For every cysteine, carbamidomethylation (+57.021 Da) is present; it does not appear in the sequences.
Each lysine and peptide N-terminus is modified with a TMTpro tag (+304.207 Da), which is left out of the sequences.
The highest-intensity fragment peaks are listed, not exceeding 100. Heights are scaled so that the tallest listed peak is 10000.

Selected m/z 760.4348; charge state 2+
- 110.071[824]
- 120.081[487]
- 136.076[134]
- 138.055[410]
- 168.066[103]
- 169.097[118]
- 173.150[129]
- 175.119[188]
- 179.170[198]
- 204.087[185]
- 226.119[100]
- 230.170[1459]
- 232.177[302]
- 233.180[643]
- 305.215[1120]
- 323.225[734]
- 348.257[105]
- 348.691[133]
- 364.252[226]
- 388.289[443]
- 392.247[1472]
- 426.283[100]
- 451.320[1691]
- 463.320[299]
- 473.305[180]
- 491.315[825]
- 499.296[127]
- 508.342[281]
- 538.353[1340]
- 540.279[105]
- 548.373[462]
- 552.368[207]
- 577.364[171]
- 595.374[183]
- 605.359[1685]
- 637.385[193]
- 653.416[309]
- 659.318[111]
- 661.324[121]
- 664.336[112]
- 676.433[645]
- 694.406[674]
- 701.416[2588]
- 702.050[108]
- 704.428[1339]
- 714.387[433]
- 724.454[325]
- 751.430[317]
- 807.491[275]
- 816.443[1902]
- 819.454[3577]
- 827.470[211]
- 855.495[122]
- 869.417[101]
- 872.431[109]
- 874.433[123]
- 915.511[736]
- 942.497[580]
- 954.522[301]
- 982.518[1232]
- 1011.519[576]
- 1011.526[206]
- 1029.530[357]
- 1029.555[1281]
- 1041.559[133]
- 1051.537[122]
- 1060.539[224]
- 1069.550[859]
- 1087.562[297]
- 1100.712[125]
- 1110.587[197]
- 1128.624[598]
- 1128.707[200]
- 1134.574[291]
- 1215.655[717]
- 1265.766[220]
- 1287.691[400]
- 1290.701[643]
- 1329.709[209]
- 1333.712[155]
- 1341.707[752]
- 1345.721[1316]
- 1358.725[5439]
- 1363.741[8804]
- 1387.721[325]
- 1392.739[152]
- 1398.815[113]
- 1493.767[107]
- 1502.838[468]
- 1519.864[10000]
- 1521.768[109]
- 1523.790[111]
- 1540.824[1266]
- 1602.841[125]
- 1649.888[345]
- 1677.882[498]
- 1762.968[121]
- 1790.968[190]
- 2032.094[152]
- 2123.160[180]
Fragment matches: 451.320 = y1, 538.353 = y2, 701.416 = y3, 816.443 = y4, 915.511 = y5, 1029.555 = y6, 1128.624 = y7, 392.247 = b1, 491.315 = b2, 605.359 = b3, 704.428 = b4, 819.454 = b5, 982.518 = b6, 1069.550 = b7, 473.305 = b2-H2O, 1051.537 = b7-H2O, 364.252 = a1, 463.320 = a2, 577.364 = a3, 676.433 = a4, 954.522 = a6, 1041.559 = a7, 751.430 = prec-H2O^2, 1519.864 = prec, 136.076 = Y immonium, 305.215 = tag ion
Assignment: SVNVDYSK (99%)
Mods: only the fixed ones; Monoisotopic mass: 1518.8539 Da; Mass error: +0.8 ppm; Bonds covered: 7 of 7; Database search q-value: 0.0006; Observed mass: 1518.855 Da; Cleavage: one end was not made by the enzyme; Order taken from the database: none

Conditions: Material from Rattus norvegicus was analysed. Sample details: material: hippocampus; time: young adult (8 weeks old at start); tmt mix: ethanol gavage and water gavage rats; fraction: 3. Cleaved with trypsin. The instrument was Q Exactive HF.